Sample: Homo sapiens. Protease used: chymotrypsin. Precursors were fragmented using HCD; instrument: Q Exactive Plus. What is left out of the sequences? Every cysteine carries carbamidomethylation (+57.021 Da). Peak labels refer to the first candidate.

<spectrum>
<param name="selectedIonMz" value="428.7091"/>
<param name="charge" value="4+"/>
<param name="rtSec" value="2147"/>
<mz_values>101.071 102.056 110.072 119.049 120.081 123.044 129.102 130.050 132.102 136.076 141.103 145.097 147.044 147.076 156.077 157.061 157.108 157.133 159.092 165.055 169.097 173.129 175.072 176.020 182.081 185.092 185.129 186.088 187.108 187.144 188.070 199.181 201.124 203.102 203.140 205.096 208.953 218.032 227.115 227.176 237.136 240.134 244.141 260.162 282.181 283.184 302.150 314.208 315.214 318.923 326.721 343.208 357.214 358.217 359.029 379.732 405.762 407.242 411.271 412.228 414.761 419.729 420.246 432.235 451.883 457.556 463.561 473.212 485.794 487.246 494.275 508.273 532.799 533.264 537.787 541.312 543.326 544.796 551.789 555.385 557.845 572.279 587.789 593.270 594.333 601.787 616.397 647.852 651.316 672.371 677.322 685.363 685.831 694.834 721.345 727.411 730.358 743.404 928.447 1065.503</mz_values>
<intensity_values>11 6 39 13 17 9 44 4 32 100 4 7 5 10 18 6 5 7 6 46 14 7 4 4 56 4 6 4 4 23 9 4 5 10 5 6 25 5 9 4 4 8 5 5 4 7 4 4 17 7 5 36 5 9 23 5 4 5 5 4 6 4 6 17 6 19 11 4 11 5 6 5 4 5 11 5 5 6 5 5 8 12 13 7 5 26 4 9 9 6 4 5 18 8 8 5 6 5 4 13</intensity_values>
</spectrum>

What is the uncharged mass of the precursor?
The expression (m/z − 1.00728) × 4 evaluates to 1710.807 Da.

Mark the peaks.
ion	m/z
y1	182.081
b4	473.212
b5	572.279
b6	685.363
b8	928.447
b9	1065.503
b9++	533.264
b10++	601.787
b11++	651.316
b12++	694.834
b12+++	463.561
b13++	730.358
b13+++	487.246
b10-NH3++	593.270
b12-H2O++	685.831
b13-H2O++	721.345
int(RSV)	343.208
E immonium	102.056
H immonium	110.072
Y immonium	136.076

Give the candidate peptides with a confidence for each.
NDRSVLENHHVSAAY
Match confidence: confident

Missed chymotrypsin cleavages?
1, namely after L6.

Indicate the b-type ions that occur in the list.
b4, b5, b6, b8, b9, b10, b11, b12 and b13.